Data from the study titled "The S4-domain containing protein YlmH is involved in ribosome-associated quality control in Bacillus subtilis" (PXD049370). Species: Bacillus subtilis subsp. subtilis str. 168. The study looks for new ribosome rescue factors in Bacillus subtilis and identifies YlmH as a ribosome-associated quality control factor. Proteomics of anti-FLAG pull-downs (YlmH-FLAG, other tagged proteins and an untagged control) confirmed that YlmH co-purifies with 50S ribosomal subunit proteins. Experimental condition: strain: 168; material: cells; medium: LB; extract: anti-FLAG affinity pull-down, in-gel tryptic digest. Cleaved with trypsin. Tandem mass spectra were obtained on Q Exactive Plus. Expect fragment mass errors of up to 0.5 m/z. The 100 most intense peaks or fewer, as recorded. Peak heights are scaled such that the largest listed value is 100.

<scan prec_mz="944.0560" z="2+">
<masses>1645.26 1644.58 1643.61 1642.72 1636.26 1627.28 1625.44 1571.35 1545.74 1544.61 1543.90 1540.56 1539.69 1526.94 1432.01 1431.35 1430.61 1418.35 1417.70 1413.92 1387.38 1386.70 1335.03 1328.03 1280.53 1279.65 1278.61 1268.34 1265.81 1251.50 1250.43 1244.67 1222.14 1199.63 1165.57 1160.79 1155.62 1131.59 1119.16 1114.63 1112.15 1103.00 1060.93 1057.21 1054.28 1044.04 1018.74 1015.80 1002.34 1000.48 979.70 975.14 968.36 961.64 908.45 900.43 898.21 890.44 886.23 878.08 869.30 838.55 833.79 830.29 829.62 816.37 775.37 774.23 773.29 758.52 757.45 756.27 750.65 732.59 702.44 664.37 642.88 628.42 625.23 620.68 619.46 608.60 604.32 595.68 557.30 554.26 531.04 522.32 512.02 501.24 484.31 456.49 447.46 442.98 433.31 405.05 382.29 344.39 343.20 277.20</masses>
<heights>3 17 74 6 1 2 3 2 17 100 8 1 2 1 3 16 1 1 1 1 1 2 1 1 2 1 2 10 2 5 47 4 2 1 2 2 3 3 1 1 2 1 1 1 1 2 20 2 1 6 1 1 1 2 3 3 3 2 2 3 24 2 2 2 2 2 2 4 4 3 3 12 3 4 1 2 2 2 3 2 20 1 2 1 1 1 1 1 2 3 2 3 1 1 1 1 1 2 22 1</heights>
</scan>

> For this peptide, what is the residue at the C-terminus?
It is lysine (K).

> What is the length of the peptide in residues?
It has 17 residues.

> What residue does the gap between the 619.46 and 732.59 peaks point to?
The gap amounts to 113.13; the matching residue is leucine or isoleucine (L/I) at residue mass 113.08.

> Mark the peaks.
343.20 y3, 619.46 y5, 732.59 y6, 961.64 y8, 1018.74 y9, 1131.59 y10, 1244.67 y11, 758.52 y14^2, 756.27 b7, 869.30 b8, 1155.62 b11, 1268.34 b12, 1544.61 b14, 1643.61 b15, 816.37 y7-NH3, 1000.48 y9-H2O, 625.23 b6-H2O, 908.45 b9-H2O, 1250.43 b12-H2O, 757.45 b7 13C, 1545.74 b14 13C, 1644.58 b15 13C

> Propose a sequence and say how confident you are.
(-17.03)-QIFASLLLGQTLYIVPK - 99%

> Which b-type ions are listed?
b7, b8, b11, b12, b14 and b15.

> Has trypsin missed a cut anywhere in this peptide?
It has none.